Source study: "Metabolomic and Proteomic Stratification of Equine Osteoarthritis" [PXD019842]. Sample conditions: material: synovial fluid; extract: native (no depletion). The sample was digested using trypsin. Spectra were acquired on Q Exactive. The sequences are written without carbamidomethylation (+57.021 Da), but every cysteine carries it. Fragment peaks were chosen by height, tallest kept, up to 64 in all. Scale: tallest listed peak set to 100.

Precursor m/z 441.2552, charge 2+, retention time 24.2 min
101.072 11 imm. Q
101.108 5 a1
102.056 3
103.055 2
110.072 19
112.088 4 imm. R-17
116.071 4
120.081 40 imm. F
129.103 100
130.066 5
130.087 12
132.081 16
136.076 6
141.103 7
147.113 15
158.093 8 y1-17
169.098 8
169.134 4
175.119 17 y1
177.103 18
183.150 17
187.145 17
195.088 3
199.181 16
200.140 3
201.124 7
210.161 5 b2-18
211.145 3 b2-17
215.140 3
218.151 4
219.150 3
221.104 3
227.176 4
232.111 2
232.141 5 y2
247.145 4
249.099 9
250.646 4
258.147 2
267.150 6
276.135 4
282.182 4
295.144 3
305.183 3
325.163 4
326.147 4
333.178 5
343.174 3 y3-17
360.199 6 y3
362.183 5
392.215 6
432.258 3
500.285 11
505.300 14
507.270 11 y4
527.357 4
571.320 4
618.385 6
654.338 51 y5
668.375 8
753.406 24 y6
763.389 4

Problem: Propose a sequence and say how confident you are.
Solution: {"KVFFQGR": 0.99}

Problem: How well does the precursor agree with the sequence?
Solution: A theoretical m/z of 441.2532 puts the error at +4.4 ppm.

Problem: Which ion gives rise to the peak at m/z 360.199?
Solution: m/z 360.199 is identified as y3, representing the last 3 residues (QGR), charge 1+.

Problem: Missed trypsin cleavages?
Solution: Number missed: 1, directly after K1.